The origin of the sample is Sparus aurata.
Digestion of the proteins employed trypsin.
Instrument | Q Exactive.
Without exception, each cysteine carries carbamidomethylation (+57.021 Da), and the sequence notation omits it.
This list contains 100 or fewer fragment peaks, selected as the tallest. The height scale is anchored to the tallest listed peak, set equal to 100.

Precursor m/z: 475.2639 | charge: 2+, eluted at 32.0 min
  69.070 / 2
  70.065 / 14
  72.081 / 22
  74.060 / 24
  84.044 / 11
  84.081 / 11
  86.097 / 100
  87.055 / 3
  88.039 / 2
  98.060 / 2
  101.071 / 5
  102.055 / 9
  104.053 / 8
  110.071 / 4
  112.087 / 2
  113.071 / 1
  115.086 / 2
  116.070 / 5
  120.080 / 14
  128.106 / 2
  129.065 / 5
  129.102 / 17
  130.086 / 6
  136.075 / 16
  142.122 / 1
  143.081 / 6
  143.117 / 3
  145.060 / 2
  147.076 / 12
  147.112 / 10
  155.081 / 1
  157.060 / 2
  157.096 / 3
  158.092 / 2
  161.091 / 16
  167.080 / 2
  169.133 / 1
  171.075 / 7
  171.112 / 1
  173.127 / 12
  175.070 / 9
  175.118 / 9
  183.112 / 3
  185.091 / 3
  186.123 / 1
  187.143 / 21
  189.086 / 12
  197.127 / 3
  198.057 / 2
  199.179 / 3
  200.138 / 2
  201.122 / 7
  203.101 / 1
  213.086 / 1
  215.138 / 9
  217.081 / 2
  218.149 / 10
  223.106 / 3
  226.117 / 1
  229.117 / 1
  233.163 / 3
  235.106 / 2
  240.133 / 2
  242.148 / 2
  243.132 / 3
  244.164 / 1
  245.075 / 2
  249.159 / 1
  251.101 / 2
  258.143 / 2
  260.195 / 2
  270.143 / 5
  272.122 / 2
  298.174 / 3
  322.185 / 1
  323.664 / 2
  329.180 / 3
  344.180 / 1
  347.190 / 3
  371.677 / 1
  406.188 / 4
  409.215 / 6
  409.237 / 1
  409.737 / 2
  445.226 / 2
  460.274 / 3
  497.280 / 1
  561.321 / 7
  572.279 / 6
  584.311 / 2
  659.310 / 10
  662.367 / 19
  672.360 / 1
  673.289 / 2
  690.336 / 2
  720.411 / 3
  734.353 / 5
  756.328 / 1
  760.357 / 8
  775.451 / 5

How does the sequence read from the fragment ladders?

The precursor's neutral mass is 948.513 Da, given m/z 475.2639 and charge 2+.

y ladder as read from the C-terminus, with water plus a proton (19.018) as the base:
y1 147.112: +128.094 = K
y2 218.149: +71.037 = A
y3 347.190: +129.041 = E
y4 460.274: +113.084 = L/I
y5 561.321: +101.047 = T
y6 662.367: +101.046 = T
y7 775.451: +113.084 = L/I
Taking the last y ion from MH+ leaves 174.07 = maybe S + S

Result: <174.07>LTTLEAK, incomplete where a mass is shown. L = Leu or Ile.

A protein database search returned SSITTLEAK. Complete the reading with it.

SS accounts for the 174.07 gap (calc. 174.064).
Peptide mass: 948.513 Da (calculated).

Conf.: 0.99
Explained peaks:
| m/z | ion |
|---|---|
| 147.112 | y1 |
| 218.149 | y2 |
| 347.190 | y3 |
| 460.274 | y4 |
| 561.321 | y5 |
| 662.367 | y6 |
| 775.451 | y7 |
| 175.070 | b2 |
| 129.102 | y1-H2O |
| 130.086 | y1-NH3 |
| 200.138 | y2-H2O |
| 201.122 | y2-NH3 |
| 329.180 | y3-H2O |
| 157.060 | b2-H2O |
| 270.143 | b3-H2O |
| 147.076 | a2 |
| 344.180 | internal TLE |
| 445.226 | internal TTLE |
| 74.060 | immonium T |
| 84.044 | immonium E-H2O |
| 84.081 | immonium K-NH3 |
| 86.097 | immonium L/I |
| 102.055 | immonium E |
Further peaks fit a co-eluting peptide: TSTSYSFR, charge 2, m/z 474.73; its peaks: y1 175.118, b2 189.086, y2 322.185, y3 409.215, y4 572.279, y5 659.310, y6 760.357